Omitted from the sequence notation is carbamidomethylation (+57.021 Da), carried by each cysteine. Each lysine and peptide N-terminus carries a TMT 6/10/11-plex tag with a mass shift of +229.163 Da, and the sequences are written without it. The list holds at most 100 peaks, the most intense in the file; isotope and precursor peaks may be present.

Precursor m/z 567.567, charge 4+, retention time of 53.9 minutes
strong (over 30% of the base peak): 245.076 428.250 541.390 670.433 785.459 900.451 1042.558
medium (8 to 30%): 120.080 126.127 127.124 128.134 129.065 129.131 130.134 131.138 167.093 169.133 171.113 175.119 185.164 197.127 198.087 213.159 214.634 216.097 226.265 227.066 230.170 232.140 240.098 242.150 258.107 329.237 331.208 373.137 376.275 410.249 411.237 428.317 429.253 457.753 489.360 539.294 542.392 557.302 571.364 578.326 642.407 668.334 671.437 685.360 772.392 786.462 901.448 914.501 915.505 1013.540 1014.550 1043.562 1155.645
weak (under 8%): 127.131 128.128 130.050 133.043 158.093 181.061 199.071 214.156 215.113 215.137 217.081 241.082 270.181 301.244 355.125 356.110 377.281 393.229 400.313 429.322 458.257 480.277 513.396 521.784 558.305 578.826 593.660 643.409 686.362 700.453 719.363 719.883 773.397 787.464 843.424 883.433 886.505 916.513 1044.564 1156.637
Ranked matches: {"VVIEDEQLVLGASQEPVGR": "99%"}
Mods: only the fixed ones
From protein: Twinfilin-2 (TWF2, Q6IBS0)
Taxon: Homo sapiens
Residues the ladder does not order: V2-I3
Peak annotations: 126.127 reporter ion, 127.124 reporter ion, 127.131 reporter ion, 128.128 reporter ion, 128.134 reporter ion, 129.065 internal-GA, 129.131 reporter ion, 130.134 reporter ion, 131.138 reporter ion, 158.093 y1-NH3, 169.133 internal-PV-CO, 171.113 internal-LG, 175.119 y1, 185.164 internal-VI-CO, 197.127 internal-PV, 198.087 internal-SQ-H2O, 213.159 internal-VI, 214.156 internal-QL-CO, 214.634 y4++, 215.113 y2-NH3, 215.137 y4++ 13C, 216.097 internal-SQ, 217.081 internal-ED-CO, 227.066 internal-ED-H2O, 230.170 tag ion, 232.140 y2, 240.098 internal-EQ-H2O, 242.150 internal-QL, 245.076 internal-ED, 258.107 internal-EQ, 270.181 internal-VLG, 301.244 a1, 329.237 b1, 331.208 y3, 355.125 internal-DEQ-H2O, 373.137 internal-DEQ, 400.313 a2, 410.249 y4-H2O, 411.237 y4-NH3, 513.396 a3, 539.294 y5-H2O, 541.390 b3, 542.392 b3 13C, 557.302 y5, 558.305 y5 13C, 668.334 y6-NH3, 670.433 b4, 671.437 b4 13C, 685.360 y6, 686.362 y6 13C, 772.392 y7, 773.397 y7 13C, 785.459 b5, 786.462 b5 13C, 787.464 b5 13C2, 843.424 y8, 883.433 y9-NH3, 886.505 a6, 900.451 y9, 901.448 y9 13C, 914.501 b6, 915.505 b6 13C, 916.513 b6 13C2, 1013.540 y10, 1014.550 y10 13C, 1042.558 b7, 1043.562 b7 13C, 1044.564 b7 13C2, 1155.645 b8

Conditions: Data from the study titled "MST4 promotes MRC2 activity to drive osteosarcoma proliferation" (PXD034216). Sample source (organism): Homo sapiens. The digestion used trypsin. Spectra were recorded on Orbitrap Fusion using HCD fragmentation.